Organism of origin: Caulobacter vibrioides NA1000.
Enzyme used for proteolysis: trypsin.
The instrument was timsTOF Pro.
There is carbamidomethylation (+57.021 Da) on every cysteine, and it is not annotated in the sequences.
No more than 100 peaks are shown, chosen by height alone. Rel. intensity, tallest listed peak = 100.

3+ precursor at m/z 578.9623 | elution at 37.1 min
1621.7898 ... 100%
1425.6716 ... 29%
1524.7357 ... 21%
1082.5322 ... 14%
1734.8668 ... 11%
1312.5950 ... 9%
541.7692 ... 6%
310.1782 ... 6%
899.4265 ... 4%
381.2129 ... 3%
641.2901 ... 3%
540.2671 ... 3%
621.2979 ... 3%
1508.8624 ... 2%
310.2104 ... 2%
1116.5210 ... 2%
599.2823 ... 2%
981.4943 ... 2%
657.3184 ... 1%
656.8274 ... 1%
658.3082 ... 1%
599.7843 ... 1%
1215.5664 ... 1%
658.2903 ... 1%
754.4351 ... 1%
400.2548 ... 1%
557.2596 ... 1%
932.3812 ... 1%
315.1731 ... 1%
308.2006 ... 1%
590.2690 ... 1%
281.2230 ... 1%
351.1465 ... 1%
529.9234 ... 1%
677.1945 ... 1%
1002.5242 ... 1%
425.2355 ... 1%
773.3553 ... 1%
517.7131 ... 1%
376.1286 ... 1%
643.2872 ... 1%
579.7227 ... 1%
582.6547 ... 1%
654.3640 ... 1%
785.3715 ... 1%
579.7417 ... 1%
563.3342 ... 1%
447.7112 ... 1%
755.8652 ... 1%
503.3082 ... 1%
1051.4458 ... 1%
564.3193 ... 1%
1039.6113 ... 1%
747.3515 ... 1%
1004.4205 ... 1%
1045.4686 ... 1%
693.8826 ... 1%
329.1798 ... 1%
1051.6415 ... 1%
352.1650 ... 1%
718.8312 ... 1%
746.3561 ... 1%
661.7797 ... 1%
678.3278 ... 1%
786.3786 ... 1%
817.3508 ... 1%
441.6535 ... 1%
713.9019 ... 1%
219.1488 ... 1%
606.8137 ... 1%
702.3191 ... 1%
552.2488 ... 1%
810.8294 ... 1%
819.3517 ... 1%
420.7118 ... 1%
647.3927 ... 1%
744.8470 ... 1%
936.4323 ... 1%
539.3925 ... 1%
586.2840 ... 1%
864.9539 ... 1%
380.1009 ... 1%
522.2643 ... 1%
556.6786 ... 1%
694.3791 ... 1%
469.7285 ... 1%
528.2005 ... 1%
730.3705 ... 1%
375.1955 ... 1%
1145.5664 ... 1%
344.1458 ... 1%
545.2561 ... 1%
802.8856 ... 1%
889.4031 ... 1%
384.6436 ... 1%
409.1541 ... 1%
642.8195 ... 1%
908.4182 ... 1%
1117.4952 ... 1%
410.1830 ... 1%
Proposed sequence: IPVLDDGRLDMEAYK, probability 0.99
Calculated mass: 1733.8658 Da
Intensity explained: 77%
Backbone bonds with an ion: 9 of 14
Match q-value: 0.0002
Source protein: Cysteine desulfurase (CCNA_01936, A0A0H3CAQ0)
Location: 146-160
Measured neutral mass: 1733.865 Da
Peptide ends: one end was not made by the enzyme
Fragment annotation: [(1621.7898, "y14"), (1425.6716, "y12"), (1524.7357, "y13"), (1082.5322, "y9"), (1734.8668, "prec"), (1312.5950, "y11"), (541.7692, "y9++"), (310.1782, "y2"), (381.2129, "y3"), (641.2901, "y5"), (540.2671, "internal PVLDD"), (310.2104, "b3"), (599.2823, "y10++"), (599.7843, "y10++ iso1"), (344.1458, "internal LDD"), (802.8856, "y14-NH3++")]